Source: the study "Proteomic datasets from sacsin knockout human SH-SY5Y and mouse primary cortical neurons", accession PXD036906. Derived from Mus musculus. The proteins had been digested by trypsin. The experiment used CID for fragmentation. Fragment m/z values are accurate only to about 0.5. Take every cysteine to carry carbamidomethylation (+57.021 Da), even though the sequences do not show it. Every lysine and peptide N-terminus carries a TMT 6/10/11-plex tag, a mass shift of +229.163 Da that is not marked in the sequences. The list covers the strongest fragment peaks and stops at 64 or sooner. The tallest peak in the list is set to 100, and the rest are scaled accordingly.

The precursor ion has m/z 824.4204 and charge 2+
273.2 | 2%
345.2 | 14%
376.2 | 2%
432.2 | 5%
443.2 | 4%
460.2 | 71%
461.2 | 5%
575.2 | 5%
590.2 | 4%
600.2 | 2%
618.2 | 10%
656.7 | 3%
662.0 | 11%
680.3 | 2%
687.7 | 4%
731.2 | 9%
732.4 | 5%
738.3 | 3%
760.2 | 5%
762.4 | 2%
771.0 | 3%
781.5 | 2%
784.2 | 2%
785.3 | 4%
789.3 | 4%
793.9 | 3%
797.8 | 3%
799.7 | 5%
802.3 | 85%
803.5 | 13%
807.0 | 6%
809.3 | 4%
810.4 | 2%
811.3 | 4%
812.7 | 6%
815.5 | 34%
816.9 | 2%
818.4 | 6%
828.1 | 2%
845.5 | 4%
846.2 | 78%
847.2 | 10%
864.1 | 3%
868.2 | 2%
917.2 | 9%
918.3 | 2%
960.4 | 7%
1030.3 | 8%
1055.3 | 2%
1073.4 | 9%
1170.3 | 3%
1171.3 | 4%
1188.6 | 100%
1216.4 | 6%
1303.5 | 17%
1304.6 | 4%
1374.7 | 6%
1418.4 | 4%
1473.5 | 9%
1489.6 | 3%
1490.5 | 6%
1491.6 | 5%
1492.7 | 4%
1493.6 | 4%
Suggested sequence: DSWLDNIDWVR - 0.99
PTMs: only the fixed ones | Theoretical neutral mass: 1646.8256 Da | Precursor mass error: +0.4 ppm | Share of listed intensity explained: 79% | Bond coverage: 9 of 10 | From protein: CD2 antigen cytoplasmic tail-binding protein 2 (Cd2bp2, Q9CWK3) | Measured neutral mass: 1646.826 Da
Matched peaks: [(345.2, "b1+"), (432.2, "b2+"), (443.2, "y3-NH3+"), (460.2, "y3+"), (461.2, "y3+ M+1"), (575.2, "y4+"), (590.2, "a3+"), (600.2, "b3-H2O+"), (618.2, "b3+"), (731.2, "b4+"), (784.2, "y6-H2O+"), (785.3, "y6-NH3+"), (802.3, "y6+"), (815.5, "prec-H2O++"), (818.4, "a5+"), (846.2, "b5+"), (847.2, "b5+ M+1"), (917.2, "y7+"), (918.3, "y7+ M+1"), (960.4, "b6+"), (1030.3, "y8+"), (1055.3, "b7-H2O+"), (1073.4, "b7+"), (1171.3, "b8-NH3+"), (1188.6, "b8+"), (1216.4, "y9+"), (1303.5, "y10+"), (1304.6, "y10+ M+1"), (1473.5, "b10+")]